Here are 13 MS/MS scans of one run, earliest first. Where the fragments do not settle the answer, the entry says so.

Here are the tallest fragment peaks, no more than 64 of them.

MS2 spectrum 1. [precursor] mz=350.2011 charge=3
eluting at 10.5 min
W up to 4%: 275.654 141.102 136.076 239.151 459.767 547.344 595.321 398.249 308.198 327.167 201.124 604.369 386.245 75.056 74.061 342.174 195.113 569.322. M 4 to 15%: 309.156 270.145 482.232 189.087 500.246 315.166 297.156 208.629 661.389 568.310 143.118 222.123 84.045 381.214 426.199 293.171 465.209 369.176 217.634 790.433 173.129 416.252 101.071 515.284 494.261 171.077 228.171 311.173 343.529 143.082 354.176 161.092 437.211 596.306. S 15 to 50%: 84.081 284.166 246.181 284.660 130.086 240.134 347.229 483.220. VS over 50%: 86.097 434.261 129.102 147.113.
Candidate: QKEGGISTVK via the M+2 peak, 0.99
Species: Nasonia vitripennis
Identified fragments: {"y1++": 74.061, "immonium E-H2O": 84.045, "immonium K-NH3": 84.081, "immonium L/I": 86.097, "a1": 101.071, "y1-H2O": 129.102, "y1-NH3": 130.086, "y1": 147.113, "int(ST-CO)": 161.092, "int(ST-H2O)": 171.077, "int(IS-CO)": 173.129, "int(ST)": 189.087, "int(IS)": 201.124, "y4-H2O++": 208.629, "y4++": 217.634, "y2-H2O": 228.171, "b2-H2O": 239.151, "b2-NH3": 240.134, "y2": 246.181, "int(KEG-H2O)": 297.156, "int(KEG)": 315.166, "b7-NH3++": 342.174, "precursor-H2O+++": 343.529, "y3": 347.229, "b3-NH3": 369.176, "y4-H2O": 416.252, "b4-NH3": 426.199, "y4": 434.261, "y9++": 459.767, "b5-H2O": 482.232, "b5-NH3": 483.220, "b5": 500.246, "y5": 547.344, "b6-H2O": 595.321, "b6-NH3": 596.306, "y6": 604.369, "y7": 661.389, "y8": 790.433}

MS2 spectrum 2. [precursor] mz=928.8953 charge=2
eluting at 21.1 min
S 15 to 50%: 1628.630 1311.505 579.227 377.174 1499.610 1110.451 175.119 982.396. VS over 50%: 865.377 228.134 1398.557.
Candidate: VQETSNSEDSSLSDSDR via the M+1 peak, 0.99
Species: Nasonia vitripennis
Identified fragments: {"y1": 175.119, "b2": 228.134, "y3": 377.174, "y5": 579.227, "y10": 1110.451, "y12": 1311.505, "y13": 1398.557, "y14": 1499.610, "y15": 1628.630}

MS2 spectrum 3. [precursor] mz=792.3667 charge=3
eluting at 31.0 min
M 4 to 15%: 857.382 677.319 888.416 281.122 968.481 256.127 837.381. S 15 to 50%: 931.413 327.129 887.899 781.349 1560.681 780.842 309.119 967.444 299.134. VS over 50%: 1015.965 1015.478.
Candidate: EGGTPASTISSSEDSSVNHQVER via the M+1 peak, 0.90
Identified fragments: {"int(GTP)": 256.127, "b4-H2O": 327.129, "y14++": 780.842, "y14++ isotope": 781.349, "y15++": 837.381, "y16++": 887.899, "y17++": 931.413, "y8": 968.481, "y19++": 1015.478, "y14": 1560.681}

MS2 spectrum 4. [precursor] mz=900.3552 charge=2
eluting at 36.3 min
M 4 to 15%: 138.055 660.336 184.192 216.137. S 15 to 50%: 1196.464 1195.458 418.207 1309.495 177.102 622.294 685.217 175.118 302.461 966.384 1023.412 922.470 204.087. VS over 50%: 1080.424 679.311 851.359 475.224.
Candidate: GFGNNNDGGDGDGFGGGER via the M+1 peak, 0.98
Identified fragments: {"y1": 175.118, "a2": 177.102, "y4": 418.207, "y5": 475.224, "y6": 622.294, "y7": 679.311, "y9": 851.359, "y10": 966.384, "y11": 1023.412, "y12": 1080.424, "y13": 1195.458, "y13 isotope": 1196.464, "y14": 1309.495}

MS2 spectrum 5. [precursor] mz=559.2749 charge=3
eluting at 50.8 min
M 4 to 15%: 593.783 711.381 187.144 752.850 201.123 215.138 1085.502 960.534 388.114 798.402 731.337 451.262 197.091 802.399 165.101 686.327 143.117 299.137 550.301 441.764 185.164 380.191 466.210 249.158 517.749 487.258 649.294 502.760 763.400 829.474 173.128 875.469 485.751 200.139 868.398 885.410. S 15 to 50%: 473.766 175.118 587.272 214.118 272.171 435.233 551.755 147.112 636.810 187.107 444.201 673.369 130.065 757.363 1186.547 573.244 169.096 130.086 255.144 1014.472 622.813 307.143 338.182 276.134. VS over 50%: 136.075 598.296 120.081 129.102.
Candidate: VNFQTAEQAIEHC[+57.0215]K via the M+1 peak, 0.90
Species: Nasonia vitripennis
Identified fragments: {"immonium F": 120.081, "y1-H2O": 129.102, "y1-NH3": 130.086, "y1": 147.112, "b2-NH3": 197.091, "b2": 214.118, "y2": 307.143, "int(IEH)": 380.191, "y3": 444.201, "y4": 573.244, "y10++": 593.783, "y11-NH3++": 649.294, "y5": 686.327, "y12++": 731.337, "y6": 757.363, "y7-NH3": 868.398, "y8": 1014.472, "y9": 1085.502, "y10": 1186.547}

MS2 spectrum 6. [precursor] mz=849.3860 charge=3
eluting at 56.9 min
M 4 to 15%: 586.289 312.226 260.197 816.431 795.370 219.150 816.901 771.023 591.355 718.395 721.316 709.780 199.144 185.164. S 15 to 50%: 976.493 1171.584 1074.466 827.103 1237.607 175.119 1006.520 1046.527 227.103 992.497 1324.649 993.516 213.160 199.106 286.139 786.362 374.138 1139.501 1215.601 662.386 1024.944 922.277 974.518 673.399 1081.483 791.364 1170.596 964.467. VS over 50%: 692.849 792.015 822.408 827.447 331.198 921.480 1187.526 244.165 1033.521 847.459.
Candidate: GLPEM[+15.9949]C[+57.0215]DGTDKSGSTAVC[+57.0215]AFISPK via the M+2 peak, 0.90
Species: Nasonia vitripennis
Identified fragments: {"y2": 244.165, "y3": 331.198, "int(PEM[+15.9949])": 374.138, "y5": 591.355, "y6": 662.386, "y22+++": 792.015, "y7": 822.408, "y8": 921.480, "y9-H2O": 974.518, "y20++": 1074.466, "y22++": 1187.526, "y12": 1237.607, "y13": 1324.649}

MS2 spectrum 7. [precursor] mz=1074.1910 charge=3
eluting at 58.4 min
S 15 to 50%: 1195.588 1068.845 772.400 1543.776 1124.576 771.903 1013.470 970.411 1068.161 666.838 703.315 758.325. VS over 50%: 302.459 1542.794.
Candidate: REEVDEPDHAQVNSAPLHADFTAPTAFVR via the M+1 peak, 0.80; or REEVDEPDHAQVN[+0.9840]SAPLHADFTAPTAFVR, 0.10
Species: Nasonia vitripennis
Identified fragments, assuming the first: {"y12++": 666.838, "b12++": 703.315, "b6": 758.325, "y14++": 771.903, "y14++ isotope": 772.400, "b8": 970.411, "precursor-NH3+++": 1068.161, "y10": 1124.576, "y11": 1195.588, "y14": 1542.794}

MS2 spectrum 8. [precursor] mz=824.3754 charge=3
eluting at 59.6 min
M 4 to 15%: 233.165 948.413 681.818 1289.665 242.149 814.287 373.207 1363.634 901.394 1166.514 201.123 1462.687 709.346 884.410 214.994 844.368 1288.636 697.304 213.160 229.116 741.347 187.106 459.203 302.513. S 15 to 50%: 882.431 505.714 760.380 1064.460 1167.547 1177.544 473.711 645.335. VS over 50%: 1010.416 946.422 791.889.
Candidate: GHAGQM[+15.9949]VFGYLQGVPVMC[+57.0215]M[+31.9898]QGR, 0.20; or GHAGQM[+15.9949]VFGYLQGVPVM[+31.9898]C[+57.0215]MQGR, 0.20; or other, 0.60
Identified fragments, assuming the first: {"y8++": 505.714, "b13++": 681.818, "b7": 697.304, "y6": 814.287, "b8": 844.368, "b9": 901.394, "y8": 1010.416, "b10": 1064.460, "y10": 1166.514, "b11": 1177.544}

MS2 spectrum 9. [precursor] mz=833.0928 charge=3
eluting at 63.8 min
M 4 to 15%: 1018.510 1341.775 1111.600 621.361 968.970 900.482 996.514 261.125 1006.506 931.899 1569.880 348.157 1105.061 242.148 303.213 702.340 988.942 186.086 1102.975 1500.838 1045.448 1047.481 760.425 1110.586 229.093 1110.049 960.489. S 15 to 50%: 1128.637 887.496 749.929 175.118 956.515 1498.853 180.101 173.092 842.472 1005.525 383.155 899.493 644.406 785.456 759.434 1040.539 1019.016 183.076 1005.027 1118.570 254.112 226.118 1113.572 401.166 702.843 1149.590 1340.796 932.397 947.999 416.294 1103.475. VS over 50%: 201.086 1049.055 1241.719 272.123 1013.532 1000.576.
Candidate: LM[+15.9949]SLVNNTTHLIHQEEMLASAK via the M+1 peak, 0.45; or other, 0.55
Identified fragments: {"y4-NH3++": 180.101, "b2": 261.125, "b3": 348.157, "y17++": 968.970, "y18++": 1018.510, "y18++ isotope": 1019.016, "y20-NH3++": 1110.049, "y20++": 1118.570}

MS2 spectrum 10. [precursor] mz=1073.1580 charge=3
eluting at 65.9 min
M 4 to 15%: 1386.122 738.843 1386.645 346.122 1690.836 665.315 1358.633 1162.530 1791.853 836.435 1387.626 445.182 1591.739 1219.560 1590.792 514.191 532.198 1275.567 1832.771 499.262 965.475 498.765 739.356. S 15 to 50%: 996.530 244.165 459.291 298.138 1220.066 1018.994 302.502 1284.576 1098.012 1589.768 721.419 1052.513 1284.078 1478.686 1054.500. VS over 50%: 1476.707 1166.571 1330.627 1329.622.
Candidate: VSEEGFENESAGSTTTIFYNSEDYVSKPK via the M+2 peak, 0.98
Identified fragments: {"y2": 244.165, "b3-H2O": 298.138, "int(SEE)": 346.122, "b4": 445.182, "y4": 459.291, "y11++": 665.315, "y6": 721.419, "y12++": 738.843, "y7": 836.435, "y8": 965.475, "y18++": 1018.994, "y9": 1052.513, "y19++": 1054.500, "y20++": 1098.012, "y21++": 1162.530, "y10": 1166.571, "y22++": 1219.560, "y22++ isotope": 1220.066, "y23-NH3++": 1275.567, "y23++": 1284.078, "y23++ isotope": 1284.576, "y11": 1329.622, "y11 isotope": 1330.627, "y25++": 1386.122, "y12": 1476.707, "y13": 1589.768, "y14": 1690.836, "y15": 1791.853}

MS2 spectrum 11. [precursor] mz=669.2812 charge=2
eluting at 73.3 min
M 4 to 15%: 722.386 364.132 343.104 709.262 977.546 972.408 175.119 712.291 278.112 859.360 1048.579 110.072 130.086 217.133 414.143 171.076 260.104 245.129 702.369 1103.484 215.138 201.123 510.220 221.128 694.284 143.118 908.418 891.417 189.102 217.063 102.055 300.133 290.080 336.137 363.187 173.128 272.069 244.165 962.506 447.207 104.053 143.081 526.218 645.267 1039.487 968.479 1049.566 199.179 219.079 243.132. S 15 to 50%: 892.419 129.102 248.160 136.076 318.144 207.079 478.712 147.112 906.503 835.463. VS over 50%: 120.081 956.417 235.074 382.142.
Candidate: M[+15.9949]SFPFWM[+31.9898]DTK, 0.85; or M[+15.9949]SFPFW[+31.9898]MDTK, 0.05
Species: Nasonia vitripennis
Identified fragments, assuming the first: {"immonium M": 104.053, "immonium F": 120.081, "y1-H2O": 129.102, "y1-NH3": 130.086, "y1": 147.112, "b2-CH4SO": 171.076, "a2": 207.079, "b2-H2O": 217.063, "int(FP-CO)": 217.133, "b2": 235.074, "int(FP)": 245.129, "y2": 248.160, "b3-CH4SO": 318.144, "y3": 363.187, "b3-H2O": 364.132, "b3": 382.142, "y7++": 478.712, "y4": 526.218, "y5-H2O": 694.284, "int(PFWM[+31.9898]D)": 709.262, "y5": 712.291, "y6": 859.360, "y7": 956.417, "y8": 1103.484}

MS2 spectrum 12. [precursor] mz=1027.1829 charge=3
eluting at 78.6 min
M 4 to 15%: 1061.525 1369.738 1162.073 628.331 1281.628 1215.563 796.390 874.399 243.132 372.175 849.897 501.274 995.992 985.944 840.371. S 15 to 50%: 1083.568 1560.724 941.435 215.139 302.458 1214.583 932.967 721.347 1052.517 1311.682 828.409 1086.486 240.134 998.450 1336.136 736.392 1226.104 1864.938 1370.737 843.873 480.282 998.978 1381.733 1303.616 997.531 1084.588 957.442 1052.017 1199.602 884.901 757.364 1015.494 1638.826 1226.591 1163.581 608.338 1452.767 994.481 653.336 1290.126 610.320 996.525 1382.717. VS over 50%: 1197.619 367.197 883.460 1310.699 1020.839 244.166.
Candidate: EIEKQEAEEKPEGEAALNSLFQQIYGK via the M+1 peak, 0.99
Species: Nasonia vitripennis
Identified fragments: {"a2": 215.139, "b2": 243.132, "y3": 367.197, "b3": 372.175, "y4": 480.282, "y5": 608.338, "b5-H2O": 610.320, "b5": 628.331, "y6": 736.392, "b6": 757.364, "b7": 828.409, "b15-H2O++": 840.371, "y7": 883.460, "b16++": 884.901, "y17++": 932.967, "b17++": 941.435, "b8": 957.442, "y8": 996.525, "y8 isotope": 997.531, "precursor-H2O+++": 1020.839, "y19-H2O++": 1052.517, "y19++": 1061.525, "y9": 1083.568, "b9": 1086.486, "y10": 1197.619, "b10": 1214.583, "y22++": 1226.104, "y23-NH3++": 1281.628, "y23++": 1290.126, "y11": 1310.699, "y12": 1381.733, "y13": 1452.767, "y15": 1638.826, "y17": 1864.938}

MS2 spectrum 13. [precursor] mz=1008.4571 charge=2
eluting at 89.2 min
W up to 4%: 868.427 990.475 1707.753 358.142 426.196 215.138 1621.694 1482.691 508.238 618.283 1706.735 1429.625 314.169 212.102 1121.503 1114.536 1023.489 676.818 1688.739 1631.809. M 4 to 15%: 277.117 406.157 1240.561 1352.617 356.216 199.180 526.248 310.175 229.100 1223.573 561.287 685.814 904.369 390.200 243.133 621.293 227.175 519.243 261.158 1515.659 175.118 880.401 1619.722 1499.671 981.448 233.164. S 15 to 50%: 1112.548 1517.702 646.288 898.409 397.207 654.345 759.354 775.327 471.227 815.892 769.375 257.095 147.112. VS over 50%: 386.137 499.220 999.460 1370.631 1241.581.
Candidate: C[+39.9949]LELFEELTEDKESYK, 0.75; or other, 0.25
Identified fragments: {"y1": 147.112, "int(LT)": 215.138, "a2": 229.100, "int(LF-CO)": 233.164, "int(LE)": 243.133, "b2": 257.095, "int(LF)": 261.158, "int(FE)": 277.117, "y2": 310.175, "int(LEL)": 356.216, "a3": 358.142, "b3": 386.137, "int(ELF)": 390.200, "y3": 397.207, "int(FEE)": 406.157, "a4": 471.227, "b4": 499.220, "y4-H2O": 508.238, "int(ELFE)": 519.243, "y4": 526.248, "y10++": 621.293, "b5": 646.288, "y5": 654.345, "y11-H2O++": 676.818, "y11++": 685.814, "y12++": 759.354, "y6": 769.375, "b6": 775.327, "y13++": 815.892, "y14++": 880.401, "y7": 898.409, "b7": 904.369, "y8-H2O": 981.448, "y8": 999.460, "y9": 1112.548, "y10-H2O": 1223.573, "y10": 1241.581, "y11-H2O": 1352.617, "y11": 1370.631, "y12-H2O": 1499.671, "y12": 1517.702, "b13": 1619.722, "b14-H2O": 1688.739, "b14": 1706.735}

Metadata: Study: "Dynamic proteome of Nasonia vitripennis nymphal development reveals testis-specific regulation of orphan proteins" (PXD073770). Source organism: Nasonia vitripennis. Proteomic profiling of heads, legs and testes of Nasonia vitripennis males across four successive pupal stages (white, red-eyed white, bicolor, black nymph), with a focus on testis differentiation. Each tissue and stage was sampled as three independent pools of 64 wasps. The sample was digested using trypsin. Tandem mass spectra were obtained on Q Exactive HF.